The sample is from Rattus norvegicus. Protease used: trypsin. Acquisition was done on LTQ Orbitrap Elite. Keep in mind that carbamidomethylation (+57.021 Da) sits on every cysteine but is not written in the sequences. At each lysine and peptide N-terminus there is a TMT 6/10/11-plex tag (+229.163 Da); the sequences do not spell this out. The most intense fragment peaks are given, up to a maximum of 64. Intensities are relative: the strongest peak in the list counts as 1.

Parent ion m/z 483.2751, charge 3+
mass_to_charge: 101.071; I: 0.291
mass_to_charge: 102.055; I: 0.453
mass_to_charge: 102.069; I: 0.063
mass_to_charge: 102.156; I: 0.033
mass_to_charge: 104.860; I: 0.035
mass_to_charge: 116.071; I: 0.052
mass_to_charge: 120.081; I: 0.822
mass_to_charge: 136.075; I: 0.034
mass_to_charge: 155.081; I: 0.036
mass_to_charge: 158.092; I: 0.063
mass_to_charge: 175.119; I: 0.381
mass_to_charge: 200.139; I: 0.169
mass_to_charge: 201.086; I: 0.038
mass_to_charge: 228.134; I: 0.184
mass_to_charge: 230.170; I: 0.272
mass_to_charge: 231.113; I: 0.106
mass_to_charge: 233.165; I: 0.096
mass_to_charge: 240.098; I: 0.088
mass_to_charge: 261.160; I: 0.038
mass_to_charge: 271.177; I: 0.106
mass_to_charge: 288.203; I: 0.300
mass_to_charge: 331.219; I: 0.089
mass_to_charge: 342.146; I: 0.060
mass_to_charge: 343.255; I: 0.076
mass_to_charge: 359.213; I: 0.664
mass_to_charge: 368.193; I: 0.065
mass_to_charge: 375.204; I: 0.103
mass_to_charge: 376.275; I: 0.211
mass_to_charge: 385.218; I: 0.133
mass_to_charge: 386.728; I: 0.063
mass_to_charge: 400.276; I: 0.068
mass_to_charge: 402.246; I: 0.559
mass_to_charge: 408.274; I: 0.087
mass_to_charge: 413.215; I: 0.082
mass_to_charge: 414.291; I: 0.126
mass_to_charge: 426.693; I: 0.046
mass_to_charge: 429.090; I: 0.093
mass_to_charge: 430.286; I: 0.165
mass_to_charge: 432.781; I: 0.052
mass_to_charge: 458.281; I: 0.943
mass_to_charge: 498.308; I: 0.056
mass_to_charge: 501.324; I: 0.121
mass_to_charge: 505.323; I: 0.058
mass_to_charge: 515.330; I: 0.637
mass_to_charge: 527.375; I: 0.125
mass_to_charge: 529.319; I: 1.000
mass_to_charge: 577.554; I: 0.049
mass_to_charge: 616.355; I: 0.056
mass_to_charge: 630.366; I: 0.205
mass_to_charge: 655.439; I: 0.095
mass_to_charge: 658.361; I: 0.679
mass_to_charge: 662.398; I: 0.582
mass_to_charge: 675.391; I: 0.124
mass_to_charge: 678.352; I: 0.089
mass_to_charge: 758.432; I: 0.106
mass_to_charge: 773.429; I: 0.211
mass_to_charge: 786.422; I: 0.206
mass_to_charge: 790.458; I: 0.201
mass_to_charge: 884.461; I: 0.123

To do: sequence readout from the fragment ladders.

The precursor ion at m/z 483.2751 carries charge 3+, so its neutral mass is 1446.803 Da.

The y series is read from the C-terminus and starts from water plus a proton (19.018):
y1 175.119: +156.101 = R
y2 288.203: +113.084 = L/I
y3 402.246: +114.043 = N
y4 515.330: +113.084 = L/I
y5 662.398: +147.068 = F
y6 790.458: +128.060 = Q
From: last y ion; to: whole peptide (MH+); difference: 657.35 = residues left unassigned

The b ions, taken from the N-terminus, build up from a proton (1.007):
b1 359.213: +358.206 = E with the terminal +229.16
b2 458.281: +99.068 = V
b3 529.319: +71.038 = A
b4 658.361: +129.042 = E
b5 786.422: +128.061 = Q

So the match is EVAEQFLNIR, and its mass works out to 1446.803 Da. Caveat: nothing in these steps tells L from I.

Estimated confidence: 99%
Matched peaks: immonium Q 101.071; immonium E 102.055; immonium F 120.081; y1-NH3 158.092; y1 175.119; int. LN-CO 200.139; int. AE 201.086; int. LN 228.134; intact tag 230.170; int. FL-CO 233.165; int. FL 261.160; y2-NH3 271.177; y2 288.203; a1 331.219; b1 359.213; int. FLN 375.204; y3-NH3 385.218; y3 402.246; a2 430.286; b2 458.281; y4-NH3 498.308; a3 501.324; y4 515.330; b3 529.319; a4 630.366; b4 658.361; y5 662.398; y6-NH3 773.429; b5 786.422; y6 790.458